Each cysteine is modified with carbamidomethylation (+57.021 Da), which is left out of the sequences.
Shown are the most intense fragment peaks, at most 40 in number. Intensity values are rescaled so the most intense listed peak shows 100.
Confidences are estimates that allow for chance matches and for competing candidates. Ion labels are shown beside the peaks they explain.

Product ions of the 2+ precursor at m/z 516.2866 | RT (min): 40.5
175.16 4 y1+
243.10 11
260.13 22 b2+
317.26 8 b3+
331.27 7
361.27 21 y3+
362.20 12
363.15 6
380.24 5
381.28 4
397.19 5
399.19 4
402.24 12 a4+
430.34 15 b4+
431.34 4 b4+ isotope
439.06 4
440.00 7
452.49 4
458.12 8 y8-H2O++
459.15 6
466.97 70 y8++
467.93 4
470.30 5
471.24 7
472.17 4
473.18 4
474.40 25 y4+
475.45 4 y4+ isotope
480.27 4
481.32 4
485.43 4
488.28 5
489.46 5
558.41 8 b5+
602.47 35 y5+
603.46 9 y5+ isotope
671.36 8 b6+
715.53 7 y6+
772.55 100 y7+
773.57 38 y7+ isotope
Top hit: VCGLQLSVR (prob. 0.99)
Modified residues: only the fixed ones
Precursor error: -0.7 ppm
Explained intensity: 77%
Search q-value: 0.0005

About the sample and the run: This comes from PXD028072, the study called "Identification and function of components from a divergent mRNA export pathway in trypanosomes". The sample derives from Trypanosoma cruzi Dm28c. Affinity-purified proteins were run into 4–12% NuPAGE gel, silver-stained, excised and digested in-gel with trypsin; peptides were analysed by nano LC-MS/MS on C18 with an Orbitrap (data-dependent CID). Sample conditions: strain: Dm28c; genotype: wild type. For digestion, trypsin was used. Which instrument? LTQ Orbitrap XL ETD. Fragment tolerance: 0.5 m/z.